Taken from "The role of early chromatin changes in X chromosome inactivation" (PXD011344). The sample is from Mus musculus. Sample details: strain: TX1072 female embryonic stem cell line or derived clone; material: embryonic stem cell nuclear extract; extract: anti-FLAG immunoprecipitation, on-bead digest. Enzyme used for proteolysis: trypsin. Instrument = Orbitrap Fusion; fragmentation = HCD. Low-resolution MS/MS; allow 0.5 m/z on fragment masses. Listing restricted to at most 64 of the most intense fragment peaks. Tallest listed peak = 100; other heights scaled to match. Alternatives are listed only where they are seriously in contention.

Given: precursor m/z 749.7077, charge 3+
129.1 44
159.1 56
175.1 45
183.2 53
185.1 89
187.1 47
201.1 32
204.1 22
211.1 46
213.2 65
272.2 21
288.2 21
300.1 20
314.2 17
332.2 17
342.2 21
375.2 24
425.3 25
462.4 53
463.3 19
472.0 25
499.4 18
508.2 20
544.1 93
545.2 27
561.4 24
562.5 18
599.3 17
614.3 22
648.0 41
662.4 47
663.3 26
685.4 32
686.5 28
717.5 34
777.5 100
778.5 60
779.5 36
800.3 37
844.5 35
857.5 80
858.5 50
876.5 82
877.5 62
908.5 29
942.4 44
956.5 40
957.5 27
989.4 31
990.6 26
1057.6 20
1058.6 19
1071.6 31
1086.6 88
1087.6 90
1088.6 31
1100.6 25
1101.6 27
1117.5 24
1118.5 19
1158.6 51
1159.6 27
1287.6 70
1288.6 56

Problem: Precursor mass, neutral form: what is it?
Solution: 2246.101 Da, found by subtracting 1.00728 from the m/z and multiplying the difference by 3.

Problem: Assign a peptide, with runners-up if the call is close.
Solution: SVNGQQSTETEPLVDTVSSIR [99%]

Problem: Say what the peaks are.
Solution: a2 (159.1), y1 (175.1), b2 (187.1), y2 (288.2), y6²⁺ (332.2), y3 (375.2), y4 (462.4), y4 iso1 (463.3), b10-H2O²⁺ or b10-NH3²⁺ (508.2), y10²⁺ (544.1), y5 (561.4), y11-H2O²⁺ (599.3), b6 (614.3), y6 (662.4), y6 iso1 (663.3), y7 (777.5), y7 iso1 (778.5), y8 (876.5), y9 (989.4), y10 (1086.6)

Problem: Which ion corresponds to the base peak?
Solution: The ion y7 gives the peak at m/z 777.5; it corresponds to the last 7 residues (DTVSSIR), charge 1+.